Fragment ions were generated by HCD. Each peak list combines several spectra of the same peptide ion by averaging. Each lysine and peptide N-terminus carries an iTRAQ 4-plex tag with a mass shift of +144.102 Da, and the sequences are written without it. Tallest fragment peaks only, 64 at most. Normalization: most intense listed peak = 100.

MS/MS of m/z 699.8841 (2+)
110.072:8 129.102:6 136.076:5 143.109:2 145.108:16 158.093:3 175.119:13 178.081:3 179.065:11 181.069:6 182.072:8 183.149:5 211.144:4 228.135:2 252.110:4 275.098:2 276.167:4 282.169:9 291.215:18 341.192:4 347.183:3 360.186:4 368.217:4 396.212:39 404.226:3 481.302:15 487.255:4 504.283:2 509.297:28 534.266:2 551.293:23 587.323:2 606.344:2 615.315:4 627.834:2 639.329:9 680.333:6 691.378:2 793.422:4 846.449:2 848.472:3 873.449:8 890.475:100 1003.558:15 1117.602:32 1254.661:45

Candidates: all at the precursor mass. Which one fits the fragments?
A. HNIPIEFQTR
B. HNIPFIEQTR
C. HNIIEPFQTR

Chosen: A (HNIPIEFQTR).

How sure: 99%
Matched peaks: y1 175.119, y2 276.167, y3 404.226, y4 551.293, y5 680.333, y6 793.422, y7 890.475, y8 1003.558, y9 1117.602, b1 282.169, b2 396.212, b3 509.297, b4 606.344, b6 848.472, y1-17 158.093, y4-17 534.266, y7-17 873.449, a2 368.217, a3 481.302, prec-17^2 691.378, internal IP-28 183.149, internal IP 211.144, internal NI 228.135, internal PIEF 487.255, internal PIEFQ 615.315, imm. H 110.072, tag ion 145.108